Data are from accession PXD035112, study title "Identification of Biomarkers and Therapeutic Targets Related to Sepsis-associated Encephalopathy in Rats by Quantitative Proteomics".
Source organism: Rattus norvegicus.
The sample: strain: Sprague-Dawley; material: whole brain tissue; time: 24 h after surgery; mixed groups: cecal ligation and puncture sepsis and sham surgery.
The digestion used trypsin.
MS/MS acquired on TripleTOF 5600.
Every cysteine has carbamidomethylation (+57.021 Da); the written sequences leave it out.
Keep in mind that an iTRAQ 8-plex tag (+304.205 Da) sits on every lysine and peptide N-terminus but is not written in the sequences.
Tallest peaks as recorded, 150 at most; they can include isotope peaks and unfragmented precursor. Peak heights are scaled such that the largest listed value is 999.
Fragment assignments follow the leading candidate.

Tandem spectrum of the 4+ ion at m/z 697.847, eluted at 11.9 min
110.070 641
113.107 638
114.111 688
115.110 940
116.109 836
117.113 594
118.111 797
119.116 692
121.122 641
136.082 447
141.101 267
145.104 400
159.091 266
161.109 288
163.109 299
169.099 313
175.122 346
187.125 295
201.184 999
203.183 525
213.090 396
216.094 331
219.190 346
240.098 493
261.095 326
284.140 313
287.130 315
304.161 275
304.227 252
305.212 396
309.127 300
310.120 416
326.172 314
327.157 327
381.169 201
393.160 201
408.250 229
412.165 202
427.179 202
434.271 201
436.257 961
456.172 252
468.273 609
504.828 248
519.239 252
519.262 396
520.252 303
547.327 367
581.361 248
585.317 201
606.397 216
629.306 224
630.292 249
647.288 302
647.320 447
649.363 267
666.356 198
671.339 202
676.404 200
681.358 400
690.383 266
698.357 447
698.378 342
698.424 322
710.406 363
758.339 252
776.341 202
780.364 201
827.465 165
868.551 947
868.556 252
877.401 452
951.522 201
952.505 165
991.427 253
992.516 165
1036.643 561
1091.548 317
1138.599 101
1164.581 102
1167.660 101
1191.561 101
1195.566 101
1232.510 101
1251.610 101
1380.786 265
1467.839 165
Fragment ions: 113.11 reporter, 114.11 reporter, 115.11 reporter, 116.11 reporter, 117.11 reporter, 118.11 reporter, 119.12 reporter, 121.12 reporter, 175.12 y_1, 287.13 y_2-NH3, 304.16 y_2, 305.21 whole tag, 408.25 a_1, 436.26 b_1, 519.26 y_4, 629.31 y_5-H2O, 630.29 y_5-NH3, 647.32 y_5, 690.38 b_7-H2O^2+, 758.34 y_6-H2O, 776.34 y_6, 868.56 b_2, 877.40 y_7, 991.43 y_8, 1036.64 b_4, 1232.51 y_10-NH3
Proposed peptides: {"MKPAMETAAEENTEQSQER": 0.99}
PTMs: only the fixed ones | Elemental formula: C100[13C]14H190N32[15N]2O42S2 | Intensity explained: 39% | Backbone bonds with an ion: 10 of 18 | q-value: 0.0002 | Order not shown by the fragments: P3-A4, M5-E11, S16-Q17